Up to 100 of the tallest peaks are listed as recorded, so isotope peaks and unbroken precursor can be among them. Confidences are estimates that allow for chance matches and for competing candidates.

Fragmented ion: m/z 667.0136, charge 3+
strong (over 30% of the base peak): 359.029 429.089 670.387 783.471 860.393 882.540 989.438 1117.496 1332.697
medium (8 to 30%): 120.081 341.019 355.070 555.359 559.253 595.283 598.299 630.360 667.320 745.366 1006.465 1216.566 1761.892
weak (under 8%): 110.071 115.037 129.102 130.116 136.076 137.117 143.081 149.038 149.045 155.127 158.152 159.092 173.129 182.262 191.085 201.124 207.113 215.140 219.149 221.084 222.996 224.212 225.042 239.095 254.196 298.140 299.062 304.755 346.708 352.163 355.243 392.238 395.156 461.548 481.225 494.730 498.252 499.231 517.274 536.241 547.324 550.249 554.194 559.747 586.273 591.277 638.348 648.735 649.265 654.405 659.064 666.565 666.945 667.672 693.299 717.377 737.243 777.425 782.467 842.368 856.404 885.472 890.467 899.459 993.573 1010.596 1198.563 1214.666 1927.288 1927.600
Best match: FVDHVFDEQVIDSLTVK(+8), probability 99%
Modifications: a heavy SILAC label on K17 | Intensity explained: 56% | Backbone bonds with an ion: 12 of 16 | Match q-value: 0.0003
Peaks accounted for: 110.07 imm. H | 120.08 imm. F | 137.12 y1-H2O | 155.13 y1 | 173.13 internal SL-CO | 201.12 internal SL | 215.14 internal LT | 219.15 a2 | 254.20 y2 | 352.16 internal VDH | 355.24 y3 | 392.24 y7(2+) | 481.23 b4-H2O | 499.23 b4 | 550.25 b9-H2O(2+) | 555.36 y5 | 559.25 b9(2+) | 598.30 b5 | 670.39 y6 | 717.38 a6 | 745.37 b6 | 783.47 y7 | 860.39 b7 | 882.54 y8 | 989.44 b8 | 993.57 y9-NH3 | 1010.60 y9 | 1117.50 b9 | 1198.56 b10-H2O | 1216.57 b10

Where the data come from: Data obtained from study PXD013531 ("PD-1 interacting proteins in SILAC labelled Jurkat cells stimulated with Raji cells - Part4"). Sample source (organism): Homo sapiens. Recorded for this sample: strain: Jurkat T cells with heavy-labelled Raji B cells; material: PD-1-OST affinity-purified complexes from cell lysate; extract: Strep-Tactin affinity purification. The protease here was trypsin. The data come from Orbitrap Fusion Lumos. Note that fragments of known charge are reported as if singly charged.